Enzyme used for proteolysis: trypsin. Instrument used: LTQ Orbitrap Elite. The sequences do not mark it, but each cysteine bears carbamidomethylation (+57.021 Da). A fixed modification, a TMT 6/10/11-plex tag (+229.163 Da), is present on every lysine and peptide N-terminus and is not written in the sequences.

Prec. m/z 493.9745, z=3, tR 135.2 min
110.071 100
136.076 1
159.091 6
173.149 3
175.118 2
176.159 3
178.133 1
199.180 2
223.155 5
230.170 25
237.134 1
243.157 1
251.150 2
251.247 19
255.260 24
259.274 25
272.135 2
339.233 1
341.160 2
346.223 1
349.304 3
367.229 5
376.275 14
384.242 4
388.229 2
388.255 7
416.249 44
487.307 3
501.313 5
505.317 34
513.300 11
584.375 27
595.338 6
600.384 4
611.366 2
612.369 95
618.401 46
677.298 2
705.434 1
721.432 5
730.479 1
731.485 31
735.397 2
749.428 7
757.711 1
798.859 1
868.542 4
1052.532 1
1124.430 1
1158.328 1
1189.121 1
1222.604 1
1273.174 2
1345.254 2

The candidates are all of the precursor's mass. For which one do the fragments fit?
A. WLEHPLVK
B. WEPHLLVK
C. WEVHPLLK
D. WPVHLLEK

Pick D, WPVHLLEK. b and y ions matched in the spectrum: 2 for A, 2 for B, 2 for C and 9 for D.

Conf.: 99%
Peak annotations: 110.071 = H immonium; 159.091 = W immonium; 223.155 = int HL-CO; 230.170 = intact tag; 237.134 = int VH; 251.150 = int HL; 376.275 = y1; 388.255 = a1; 416.249 = b1; 487.307 = y2-H2O; 505.317 = y2; 513.300 = b2; 584.375 = a3; 612.369 = b3; 618.401 = y3; 721.432 = a4; 731.485 = y4; 749.428 = b4; 868.542 = y5
Probably co-isolated: HIDWTVLVNR, 3+, precursor 494.62. Ions: 175.118 = y1; 388.229 = y3; 501.313 = y4; 595.338 = b3; 600.384 = y5